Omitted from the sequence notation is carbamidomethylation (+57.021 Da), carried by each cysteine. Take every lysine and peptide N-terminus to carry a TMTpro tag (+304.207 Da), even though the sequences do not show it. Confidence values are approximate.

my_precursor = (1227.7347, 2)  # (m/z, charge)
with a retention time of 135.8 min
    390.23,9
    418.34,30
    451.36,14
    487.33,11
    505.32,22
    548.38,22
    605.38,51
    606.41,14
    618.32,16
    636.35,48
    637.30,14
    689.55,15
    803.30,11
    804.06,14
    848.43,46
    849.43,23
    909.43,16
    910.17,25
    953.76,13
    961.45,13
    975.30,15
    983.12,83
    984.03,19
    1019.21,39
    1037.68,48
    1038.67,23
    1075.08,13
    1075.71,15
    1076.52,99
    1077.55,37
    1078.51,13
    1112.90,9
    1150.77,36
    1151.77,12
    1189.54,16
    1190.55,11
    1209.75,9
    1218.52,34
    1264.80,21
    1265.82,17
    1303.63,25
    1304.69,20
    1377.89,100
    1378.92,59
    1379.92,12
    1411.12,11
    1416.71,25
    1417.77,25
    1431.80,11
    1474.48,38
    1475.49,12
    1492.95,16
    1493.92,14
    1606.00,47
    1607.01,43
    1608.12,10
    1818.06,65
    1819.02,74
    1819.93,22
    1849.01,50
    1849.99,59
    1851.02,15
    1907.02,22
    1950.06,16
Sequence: unknown

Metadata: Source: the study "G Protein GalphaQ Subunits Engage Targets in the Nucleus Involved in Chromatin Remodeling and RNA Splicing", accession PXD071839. Species: Homo sapiens. Recorded for this sample: strain: HEK293A; material: cells; extract: streptavidin pulldown of biotinylated proteins; multiplexed conditions: Galphaq(Q209L)-TurboID, Galphaq(wild type)-TurboID, TurboID-CaaX control. The protease here was trypsin. Fragmentation by CID; spectra measured on Orbitrap Fusion. Fragment tolerance: 0.5 m/z.